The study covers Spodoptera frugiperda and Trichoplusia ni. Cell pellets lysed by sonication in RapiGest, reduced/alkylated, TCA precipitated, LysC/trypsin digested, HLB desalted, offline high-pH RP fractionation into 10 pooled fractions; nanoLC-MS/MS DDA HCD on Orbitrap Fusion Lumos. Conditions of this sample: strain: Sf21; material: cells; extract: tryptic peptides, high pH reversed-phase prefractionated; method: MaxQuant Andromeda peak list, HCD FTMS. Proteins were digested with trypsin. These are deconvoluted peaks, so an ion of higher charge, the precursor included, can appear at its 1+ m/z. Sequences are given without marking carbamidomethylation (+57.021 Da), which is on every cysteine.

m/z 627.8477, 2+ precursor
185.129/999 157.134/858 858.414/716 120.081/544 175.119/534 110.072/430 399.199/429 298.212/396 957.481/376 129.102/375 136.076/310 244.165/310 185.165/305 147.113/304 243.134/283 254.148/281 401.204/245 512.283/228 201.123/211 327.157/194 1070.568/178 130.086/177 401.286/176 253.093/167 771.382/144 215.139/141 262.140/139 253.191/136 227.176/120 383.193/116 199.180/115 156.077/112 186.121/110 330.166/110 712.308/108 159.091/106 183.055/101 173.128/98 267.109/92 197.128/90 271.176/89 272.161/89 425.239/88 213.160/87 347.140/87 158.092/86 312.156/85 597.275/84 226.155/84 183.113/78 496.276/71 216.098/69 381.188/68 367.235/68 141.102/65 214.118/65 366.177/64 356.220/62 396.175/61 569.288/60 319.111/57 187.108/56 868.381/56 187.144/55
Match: ALLVSMQLHDK
Posterior probability: 0.99
Chemical formula: C55H95N15O16S
Theoretical neutral mass: 1253.6802 Da
Explained intensity: 54%
Backbone bonds with an ion: 8 of 10
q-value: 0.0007
Measured neutral mass: 1253.681 Da
Peaks accounted for: 110.07 is immonium H, 129.10 is y1-H2O+, 130.09 is y1-NH3+, 147.11 is y1+, 157.13 is a2+, 185.13 is b2+, 185.17 is int. LV-CO, 187.11 is int. VS, 199.18 is int. LL-CO, 213.16 is int. LV, 227.18 is int. LL, 253.09 is int. HD, 262.14 is y2+, 298.21 is b3+, 347.14 is int. SMQ, 366.18 is int. LHD, 381.19 is y3-H2O+, 399.20 is y3+, 512.28 is y4+, 771.38 is y6+, 858.41 is y7+, 957.48 is y8+, 1070.57 is y9+